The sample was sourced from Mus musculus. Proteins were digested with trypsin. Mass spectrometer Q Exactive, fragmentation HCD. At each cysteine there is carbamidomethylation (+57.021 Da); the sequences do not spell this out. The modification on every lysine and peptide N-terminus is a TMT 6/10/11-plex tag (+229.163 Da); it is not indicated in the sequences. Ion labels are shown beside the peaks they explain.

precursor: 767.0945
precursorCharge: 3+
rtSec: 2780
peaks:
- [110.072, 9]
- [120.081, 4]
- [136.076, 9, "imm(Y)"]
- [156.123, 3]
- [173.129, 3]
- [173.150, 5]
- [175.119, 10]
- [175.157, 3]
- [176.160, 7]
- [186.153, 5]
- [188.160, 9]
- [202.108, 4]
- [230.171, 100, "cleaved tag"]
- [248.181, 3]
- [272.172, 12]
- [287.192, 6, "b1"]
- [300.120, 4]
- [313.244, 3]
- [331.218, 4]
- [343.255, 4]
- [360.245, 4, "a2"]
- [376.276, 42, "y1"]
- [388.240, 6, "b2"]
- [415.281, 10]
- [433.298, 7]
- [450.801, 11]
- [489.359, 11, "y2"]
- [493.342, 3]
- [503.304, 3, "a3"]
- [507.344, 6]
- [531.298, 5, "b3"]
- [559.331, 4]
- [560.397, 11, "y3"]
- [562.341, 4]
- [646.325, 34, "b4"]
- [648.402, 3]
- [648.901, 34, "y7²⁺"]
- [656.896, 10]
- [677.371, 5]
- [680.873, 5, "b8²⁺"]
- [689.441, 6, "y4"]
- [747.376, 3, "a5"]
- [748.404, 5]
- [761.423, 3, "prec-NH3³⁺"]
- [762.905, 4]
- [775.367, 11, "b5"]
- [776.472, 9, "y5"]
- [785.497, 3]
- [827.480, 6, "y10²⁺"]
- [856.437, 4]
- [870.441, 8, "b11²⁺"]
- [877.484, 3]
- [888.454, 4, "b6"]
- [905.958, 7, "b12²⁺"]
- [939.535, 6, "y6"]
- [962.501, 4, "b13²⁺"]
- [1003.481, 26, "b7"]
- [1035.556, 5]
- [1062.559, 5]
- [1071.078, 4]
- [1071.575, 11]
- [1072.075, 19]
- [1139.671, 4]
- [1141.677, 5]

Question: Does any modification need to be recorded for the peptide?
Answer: The answer is yes: methylation on E3.

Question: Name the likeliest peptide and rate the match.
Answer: {"GTE[Methyl]DELDKYSEALK": "probable, 90%"}